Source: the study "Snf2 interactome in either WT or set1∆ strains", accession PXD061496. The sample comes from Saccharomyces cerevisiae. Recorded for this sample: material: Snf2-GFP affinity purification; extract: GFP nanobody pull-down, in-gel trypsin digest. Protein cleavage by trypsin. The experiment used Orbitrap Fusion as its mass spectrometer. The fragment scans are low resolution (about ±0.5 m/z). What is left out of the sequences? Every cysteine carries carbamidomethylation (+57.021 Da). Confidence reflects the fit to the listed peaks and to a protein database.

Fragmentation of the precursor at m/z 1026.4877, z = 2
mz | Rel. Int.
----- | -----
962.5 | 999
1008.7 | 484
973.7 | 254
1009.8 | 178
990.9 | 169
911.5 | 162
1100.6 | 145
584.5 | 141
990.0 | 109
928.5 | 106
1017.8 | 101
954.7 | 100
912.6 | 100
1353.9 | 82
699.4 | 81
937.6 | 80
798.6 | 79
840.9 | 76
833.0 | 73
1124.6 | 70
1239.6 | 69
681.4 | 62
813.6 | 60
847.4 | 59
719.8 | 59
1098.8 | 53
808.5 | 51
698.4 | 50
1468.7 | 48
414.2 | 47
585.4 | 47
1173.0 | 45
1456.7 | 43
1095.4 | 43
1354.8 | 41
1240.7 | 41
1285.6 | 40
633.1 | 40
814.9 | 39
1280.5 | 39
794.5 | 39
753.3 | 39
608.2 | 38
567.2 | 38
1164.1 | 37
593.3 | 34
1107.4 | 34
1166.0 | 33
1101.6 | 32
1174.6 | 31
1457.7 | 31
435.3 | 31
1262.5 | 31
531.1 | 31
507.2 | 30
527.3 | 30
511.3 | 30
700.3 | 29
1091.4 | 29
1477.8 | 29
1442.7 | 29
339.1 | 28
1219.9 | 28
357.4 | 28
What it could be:
#1 FLYGDGNGKGDN[+0.9840]DNGLGPLK: low, 60%
#2 FLYGDGNGKGDNDN[+0.9840]GLGPLK: very low, 35%
Localization is not certain.
Taxon: Saccharomyces cerevisiae; Observed mass: 2050.961 Da
Peak assignments (best match): y9-NH3 911.5 | y11 1100.6 | y6 584.5 | y9 928.5 | precursor-H2O^2 1017.8 | y9-NH3 isotope 912.6 | b11 1124.6 | b12 1239.6 | y7-NH3 681.4 | y8 813.6 | y7 698.4 | b14 1468.7 | y6 isotope 585.4 | y15 1456.7 | b12 isotope 1240.7 | y17^2 814.9 | y11 isotope 1101.6 | y15 isotope 1457.7 | y5 527.3 | y3 357.4